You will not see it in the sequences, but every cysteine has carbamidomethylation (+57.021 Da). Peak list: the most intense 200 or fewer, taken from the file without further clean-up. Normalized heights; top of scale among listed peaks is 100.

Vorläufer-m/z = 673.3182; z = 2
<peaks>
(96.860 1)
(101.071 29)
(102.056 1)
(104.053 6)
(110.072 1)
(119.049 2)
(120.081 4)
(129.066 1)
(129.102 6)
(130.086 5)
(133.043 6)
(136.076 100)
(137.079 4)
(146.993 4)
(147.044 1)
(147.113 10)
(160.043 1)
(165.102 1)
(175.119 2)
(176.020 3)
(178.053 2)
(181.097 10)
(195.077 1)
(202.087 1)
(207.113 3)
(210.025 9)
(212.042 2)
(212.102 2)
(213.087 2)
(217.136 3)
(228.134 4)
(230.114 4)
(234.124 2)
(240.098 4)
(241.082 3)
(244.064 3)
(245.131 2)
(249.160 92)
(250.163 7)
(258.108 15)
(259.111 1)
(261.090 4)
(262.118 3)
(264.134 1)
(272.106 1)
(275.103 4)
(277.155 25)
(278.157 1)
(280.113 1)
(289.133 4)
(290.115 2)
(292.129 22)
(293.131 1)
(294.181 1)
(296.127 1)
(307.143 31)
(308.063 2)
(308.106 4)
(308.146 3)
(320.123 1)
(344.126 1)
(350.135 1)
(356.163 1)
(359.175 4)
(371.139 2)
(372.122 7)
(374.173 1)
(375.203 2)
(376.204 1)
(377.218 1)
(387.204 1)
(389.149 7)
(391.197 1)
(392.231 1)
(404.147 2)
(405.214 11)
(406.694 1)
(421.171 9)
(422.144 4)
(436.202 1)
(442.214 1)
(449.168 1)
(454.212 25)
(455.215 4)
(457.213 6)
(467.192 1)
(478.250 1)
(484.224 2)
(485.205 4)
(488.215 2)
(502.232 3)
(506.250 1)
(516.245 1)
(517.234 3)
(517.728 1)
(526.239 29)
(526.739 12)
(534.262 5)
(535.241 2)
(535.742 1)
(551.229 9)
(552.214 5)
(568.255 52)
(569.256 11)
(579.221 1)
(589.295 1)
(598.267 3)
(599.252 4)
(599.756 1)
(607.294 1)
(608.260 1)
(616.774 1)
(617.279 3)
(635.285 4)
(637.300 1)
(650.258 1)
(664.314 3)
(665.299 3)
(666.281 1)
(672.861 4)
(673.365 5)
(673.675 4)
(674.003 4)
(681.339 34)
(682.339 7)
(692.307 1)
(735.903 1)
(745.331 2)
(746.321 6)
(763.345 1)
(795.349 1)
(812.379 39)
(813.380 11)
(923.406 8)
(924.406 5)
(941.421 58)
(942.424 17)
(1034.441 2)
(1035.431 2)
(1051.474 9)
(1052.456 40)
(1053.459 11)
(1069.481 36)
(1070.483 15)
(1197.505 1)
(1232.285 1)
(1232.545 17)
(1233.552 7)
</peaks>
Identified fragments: 147.113: y1 +K, 307.143: y2 +C, 454.212: y3 +F, 568.255: y4 +N, 681.339: y5 +I, 812.379: y6 +M, 406.694: y6^2, 941.421: y7 +E, 1069.481: y8 +Q, 535.241: y8^2, 1232.545: y9 +Y, 616.774: y9^2, 277.155: b2 +IY, 405.214: b3 +Q, 534.262: b4 +E, 665.299: b5 +M, 129.102: y1-18, 130.086: y1-17, 289.133: y2-18, 290.115: y2-17, 436.202: y3-18, 551.229: y4-17, 795.349: y6-17, 923.406: y7-18, 1051.474: y8-18, 1052.456: y8-17, 526.239: y8-18^2, 608.260: y9-17^2, 387.204: b3-18, 516.245: b4-18, 517.234: b4-17, 249.160: a2, 377.218: a3, 637.300: a5, 664.314: precursor-18^2, 217.136: int(MI-28), 228.134: int(IN), 230.114: int(QE-28), 234.124: int(NF-28), 240.098: int(QE-18), 245.131: int(MI), 258.108: int(QE), 261.090: int(EM), 262.118: int(NF), 264.134: int(YQ-28), 280.113: int(FC-28), 292.129: int(YQ), 308.106: int(FC), 356.163: int(EMI-18), 359.175: int(MIN), 371.139: int(QEM-18), 374.173: int(EMI), 375.203: int(INF), 389.149: int(QEM), 421.171: int(YQE), 488.215: int(EMIN), 502.232: int(QEMI), 552.214: int(YQEM), 101.071: imm. Q, 102.056: imm. E, 104.053: imm. M, 120.081: imm. F, 133.043: imm. C(cam), 136.076: imm. Y, 137.079: imm. Y M+1, 250.163: a2 M+1, 259.111: int(QE) M+1, 278.157: b2 M+1, 293.131: int(YQ) M+1, 308.146: y2 M+1, 376.204: int(INF) M+1, 455.215: y3 M+1, 526.739: y8-18^2 M+1, 535.742: y8^2 M+1, 569.256: y4 M+1, 682.339: y5 M+1, 813.380: y6 M+1, 924.406: y7-18 M+1, 942.424: y7 M+1, 1053.459: y8-17 M+1, 1070.483: y8 M+1, 1233.552: y9 M+1
First choice: IYQEMINFCK (very strong, 99%)
Modifications: only the fixed ones | Monoisotopic mass: 1344.6206 Da | Matched intensity: 86% | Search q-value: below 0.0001 | From protein: Isocitrate dehydrogenase [NADP] (idh, Q9I0L4) | Protein's organism: Pseudomonas aeruginosa | Observed mass: 1344.622 Da

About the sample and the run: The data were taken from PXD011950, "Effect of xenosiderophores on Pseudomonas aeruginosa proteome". Origin (species): Pseudomonas aeruginosa PAO1. Sample details: strain: PAO1; material: cell lysate; medium: iron-starvation medium. Proteolysis: trypsin. Acquisition instrument: Q Exactive.